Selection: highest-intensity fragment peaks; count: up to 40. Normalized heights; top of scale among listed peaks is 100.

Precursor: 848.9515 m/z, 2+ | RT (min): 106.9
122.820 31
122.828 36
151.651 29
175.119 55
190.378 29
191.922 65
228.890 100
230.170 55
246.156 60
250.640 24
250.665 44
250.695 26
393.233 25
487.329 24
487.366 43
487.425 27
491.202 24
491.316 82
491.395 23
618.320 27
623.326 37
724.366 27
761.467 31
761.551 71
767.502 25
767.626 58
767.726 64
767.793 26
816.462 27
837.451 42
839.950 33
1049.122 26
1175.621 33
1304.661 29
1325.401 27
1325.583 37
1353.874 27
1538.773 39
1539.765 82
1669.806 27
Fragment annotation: 175.119 [y1 +R], 246.156 [y2 +A], 618.320 [y6], 1175.621 [y11], 1304.661 [y12 +E], 393.233 [b1 +[+229.1629]-Y], 623.326 [b3 +ET], 724.366 [b4 +T], 837.451 [b5 +I], 839.950 [p-H2O²⁺], 230.170 [intact tag]
Ranked matches:
* [+229.1629]-YETTILEVGSEAR: 0.99
Modifications: a TMT 6/10/11-plex tag on the N-terminus
Molecular formula: C71[13C]4H122N17[15N]O26
Calculated monoisotopic mass: 1695.8882 Da
Intensity explained: 27%
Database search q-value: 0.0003
Observed mass: 1695.888 Da

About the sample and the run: Source species: Lacticaseibacillus rhamnosus. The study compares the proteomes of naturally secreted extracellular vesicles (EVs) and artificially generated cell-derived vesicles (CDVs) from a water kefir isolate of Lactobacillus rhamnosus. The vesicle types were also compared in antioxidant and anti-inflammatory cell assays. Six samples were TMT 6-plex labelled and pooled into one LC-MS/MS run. Experimental condition: strain: BS-Pro-8 (KCTC 15876BP); material: bacterial vesicles (extracellular vesicles and cell-derived vesicles, pooled); method: TMT 6-plex, nano-LC C18, Orbitrap Exploris 480; tmt channels: extracellular vesicles and cell-derived vesicles. Protease: trypsin. The data were collected using HCD fragmentation.